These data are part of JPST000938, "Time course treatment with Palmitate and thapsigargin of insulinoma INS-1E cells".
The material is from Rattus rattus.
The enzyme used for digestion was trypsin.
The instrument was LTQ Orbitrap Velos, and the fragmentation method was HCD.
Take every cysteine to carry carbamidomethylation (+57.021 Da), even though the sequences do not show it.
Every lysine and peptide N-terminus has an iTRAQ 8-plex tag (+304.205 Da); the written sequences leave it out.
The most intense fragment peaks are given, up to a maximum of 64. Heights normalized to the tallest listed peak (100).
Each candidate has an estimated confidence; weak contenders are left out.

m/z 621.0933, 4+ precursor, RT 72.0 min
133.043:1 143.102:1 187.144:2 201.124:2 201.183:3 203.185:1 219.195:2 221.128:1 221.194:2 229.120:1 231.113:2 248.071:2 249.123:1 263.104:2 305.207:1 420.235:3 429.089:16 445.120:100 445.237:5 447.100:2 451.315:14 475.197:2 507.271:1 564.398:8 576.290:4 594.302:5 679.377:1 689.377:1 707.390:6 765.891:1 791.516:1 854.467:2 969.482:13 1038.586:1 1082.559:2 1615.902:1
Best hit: DSSLFDIFTLSCNLLK (prob. 0.99)
Precursor mass error: -0.2 ppm
Intensity explained: 31%
Bond coverage: 11 of 15
Protein match: Exportin 7 (Xpo7, F1LQM9)
Residues: 184-199
Marked peaks: 133.043 is C(cam) immonium; 305.207 is whole tag; 420.235 is b1; 451.315 is y1; 475.197 is internal-LSCN; 507.271 is b2; 564.398 is y2; 576.290 is b3-H2O; 594.302 is b3; 689.377 is b4-H2O; 707.390 is b4; 791.516 is y4; 854.467 is b5; 969.482 is b6; 1038.586 is y6; 1082.559 is b7